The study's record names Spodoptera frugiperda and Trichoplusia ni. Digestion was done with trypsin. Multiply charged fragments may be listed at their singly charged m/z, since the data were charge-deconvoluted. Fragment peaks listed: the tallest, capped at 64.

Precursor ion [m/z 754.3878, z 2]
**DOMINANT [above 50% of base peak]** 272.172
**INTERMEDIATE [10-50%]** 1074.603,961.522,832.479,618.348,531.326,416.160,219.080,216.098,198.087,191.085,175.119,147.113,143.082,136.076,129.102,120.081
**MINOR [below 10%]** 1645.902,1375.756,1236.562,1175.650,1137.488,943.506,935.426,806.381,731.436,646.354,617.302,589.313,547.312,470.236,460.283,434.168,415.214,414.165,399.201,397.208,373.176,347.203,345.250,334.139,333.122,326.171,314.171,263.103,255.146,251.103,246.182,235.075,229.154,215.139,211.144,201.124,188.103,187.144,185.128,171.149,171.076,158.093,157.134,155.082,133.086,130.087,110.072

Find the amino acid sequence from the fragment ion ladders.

The precursor at m/z 754.3878 with charge 2+ has a neutral mass of 1506.761 Da.

y-ion series, C-terminus onward, starting at 19.018 (water plus a proton):
y1 147.113: +128.095 = K
y2 246.182: +99.069 = V
y3 345.250: +99.068 = V
y4 460.283: +115.033 = D
y5 547.312: +87.029 = S
y6 618.348: +71.036 = A
y7 731.436: +113.088 = L/I
y8 832.479: +101.043 = T
y9 961.522: +129.043 = E
y10 1074.603: +113.081 = L/I
y11 1175.650: +101.047 = T
Interval from the last y ion to the full peptide (MH+): 332.12 = a stretch that the mass alone does not identify

Start at 1.007 (a proton) and follow the b series from the N-terminus:
b2 219.080: +218.073 = perhaps A + M(+15.99), or M + S (order unknown)
b3 333.122: +114.042 = N
b4 434.168: +101.046 = T

Together the steps give [218.073]NTLETLASDVVK, with each open stretch written as its mass. Leu and Ile weigh the same, so both are written L.

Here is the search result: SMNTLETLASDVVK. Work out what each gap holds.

218.073 Da is SM, whose residues add up to 218.073.
Peptide mass: 1506.760 Da (calculated).

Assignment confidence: confident, 99%
Fragment annotation: 129.10: y1-H2O | 130.09: y1-NH3 | 147.11: y1 | 191.09: a2 | 219.08: b2 | 229.15: y2-NH3 | 246.18: y2 | 314.17: int DVV | 333.12: b3 | 345.25: y3 | 416.16: b4-H2O | 434.17: b4 | 460.28: y4 | 547.31: y5 | 618.35: y6 | 731.44: y7 | 832.48: y8 | 943.51: y9-H2O | 961.52: y9 | 1074.60: y10 | 1175.65: y11